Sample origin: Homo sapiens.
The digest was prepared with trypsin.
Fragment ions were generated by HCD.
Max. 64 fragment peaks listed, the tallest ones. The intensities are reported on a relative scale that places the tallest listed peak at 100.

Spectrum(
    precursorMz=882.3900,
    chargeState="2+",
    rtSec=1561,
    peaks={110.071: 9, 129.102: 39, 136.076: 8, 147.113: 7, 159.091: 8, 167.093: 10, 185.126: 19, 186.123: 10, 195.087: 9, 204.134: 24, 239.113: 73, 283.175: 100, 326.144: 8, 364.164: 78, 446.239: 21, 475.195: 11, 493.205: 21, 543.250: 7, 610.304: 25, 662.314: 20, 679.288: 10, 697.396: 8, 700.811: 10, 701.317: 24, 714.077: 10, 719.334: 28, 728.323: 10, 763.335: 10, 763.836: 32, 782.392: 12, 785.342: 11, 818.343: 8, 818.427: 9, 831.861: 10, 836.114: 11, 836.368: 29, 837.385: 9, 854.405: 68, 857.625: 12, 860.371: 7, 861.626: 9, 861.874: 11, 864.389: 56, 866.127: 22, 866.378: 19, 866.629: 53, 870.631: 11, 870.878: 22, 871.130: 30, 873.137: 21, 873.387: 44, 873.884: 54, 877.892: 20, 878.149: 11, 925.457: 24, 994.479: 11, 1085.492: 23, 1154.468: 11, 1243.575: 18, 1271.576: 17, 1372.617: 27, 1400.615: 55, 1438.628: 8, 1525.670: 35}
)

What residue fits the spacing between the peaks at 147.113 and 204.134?
The peaks are 57.021 apart, matching glycine (G) with residue mass 57.021.

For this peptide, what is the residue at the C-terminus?
K (lysine).

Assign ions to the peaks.
- 147.113: y(1) +K
- 204.134: y(2) +G
- 364.164: y(3) +C[+57.0215]
- 493.205: y(4) +E
- 679.288: y(5) +W
- 1154.468: y(9)
- 1438.628: y(12) +GAR
- 1525.670: y(13) +S
- 763.335: y(13)(2+)
- 831.861: y(14)(2+) +H
- 239.113: b(2) +TH
- 326.144: b(3) +S
- 610.304: b(6) +GAR
- 925.457: b(9) +PFA
- 1085.492: b(10) +C[+57.0215]
- 543.250: b(10)(2+)
- 1271.576: b(11) +W
- 1400.615: b(12) +E
- 700.811: b(12)(2+)
- 129.102: y(1)-H2O
- 186.123: y(2)-H2O
- 475.195: y(4)-H2O
- 1243.575: a(11)
- 1372.617: a(12)
- 873.387: precursor-H2O(2+)
- 873.884: precursor-NH3(2+)
- 110.071: imm H
- 159.091: imm W

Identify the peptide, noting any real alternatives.
THSGARPFAC[+57.0215]WEC[+57.0215]GK (confident)

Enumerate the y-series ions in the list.
y1, y2, y3, y4, y5, y9, y12, y13 and y14.

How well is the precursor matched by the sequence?
Calculated m/z: 882.3907; error: -0.8 ppm.

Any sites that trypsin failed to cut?
None.

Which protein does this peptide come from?
Zinc finger protein 444 (ZNF444, Q8N0Y2), residues 271 to 285.